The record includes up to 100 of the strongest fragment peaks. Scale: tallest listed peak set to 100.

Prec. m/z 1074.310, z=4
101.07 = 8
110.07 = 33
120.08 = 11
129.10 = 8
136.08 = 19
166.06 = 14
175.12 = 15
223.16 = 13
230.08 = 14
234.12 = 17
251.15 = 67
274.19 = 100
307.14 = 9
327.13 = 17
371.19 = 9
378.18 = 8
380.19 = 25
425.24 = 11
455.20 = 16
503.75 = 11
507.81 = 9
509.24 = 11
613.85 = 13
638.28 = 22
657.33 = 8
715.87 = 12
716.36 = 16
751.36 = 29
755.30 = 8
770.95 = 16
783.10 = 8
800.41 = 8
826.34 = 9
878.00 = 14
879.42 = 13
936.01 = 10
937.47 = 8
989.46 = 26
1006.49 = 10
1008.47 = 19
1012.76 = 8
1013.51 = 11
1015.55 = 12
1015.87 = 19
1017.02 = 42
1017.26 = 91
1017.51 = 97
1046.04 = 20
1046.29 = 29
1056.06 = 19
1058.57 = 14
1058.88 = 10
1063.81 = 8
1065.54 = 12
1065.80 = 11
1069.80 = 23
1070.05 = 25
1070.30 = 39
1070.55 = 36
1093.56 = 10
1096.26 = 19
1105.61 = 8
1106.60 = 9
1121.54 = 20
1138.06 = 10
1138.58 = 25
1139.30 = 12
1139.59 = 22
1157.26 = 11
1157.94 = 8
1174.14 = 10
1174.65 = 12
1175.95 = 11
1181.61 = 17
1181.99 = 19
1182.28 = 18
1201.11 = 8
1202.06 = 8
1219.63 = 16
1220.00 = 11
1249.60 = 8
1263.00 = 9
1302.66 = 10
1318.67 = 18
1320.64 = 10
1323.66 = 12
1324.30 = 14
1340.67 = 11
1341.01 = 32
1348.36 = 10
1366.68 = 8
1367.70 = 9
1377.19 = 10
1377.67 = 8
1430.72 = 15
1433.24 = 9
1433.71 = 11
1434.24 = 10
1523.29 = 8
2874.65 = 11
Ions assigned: 101.07 imm Q, 110.07 imm H, 175.12 y1, 223.16 a2, 251.15 b2, 274.19 y2, 371.19 EIQ internal, 380.19 b3, 507.81 y9++, 509.24 b4, 613.85 y11++, 638.28 b5, 751.36 b6, 770.95 y14++, 783.10 y21+++, 878.00 y16++, 879.42 b7, 1008.47 b8, 1015.55 y27+++, 1056.06 y19++, 1069.80 precursor-NH3++++, 1070.05 precursor-NH3++++ M+1, 1070.30 precursor-NH3++++ M+2, 1070.55 precursor-NH3++++ M+3, 1093.56 a9, 1105.61 y20++, 1121.54 b9, 1174.14 y21++, 1181.61 y31+++, 1249.60 b10, 1320.64 b11, 1340.67 b35+++, 1341.01 b35+++ M+1, 1348.36 y35+++, 1377.19 b23++
Proposed sequence: LHEEEIQELQAQIQEQHVQIDVDVSKPDLTAALRDVR via the M+1 peak
Confidence in the match: 70%
Other candidates: LHEEEIQELQAQIQ[Deamidated]EQHVQIDVDVSKPDLTAALRDVR [10%]; LHEEEIQELQAQIQEQ[Deamidated]HVQIDVDVSKPDLTAALRDVR [5%]; LHEEEIQELQAQ[Deamidated]IQEQHVQIDVDVSKPDLTAALRDVR [5%]
Species: Homo sapiens
Neutral mass: 4293.211 Da (M+1 peak)

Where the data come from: The sample analysed here came from Homo sapiens. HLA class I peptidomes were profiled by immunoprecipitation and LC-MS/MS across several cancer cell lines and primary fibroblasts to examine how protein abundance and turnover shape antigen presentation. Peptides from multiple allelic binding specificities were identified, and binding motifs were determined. Conditions of this sample: material: cells; extract: HLA class I bound peptides (immunoprecipitation); fraction: SCX fraction 3. Note that fragmentation was by HCD.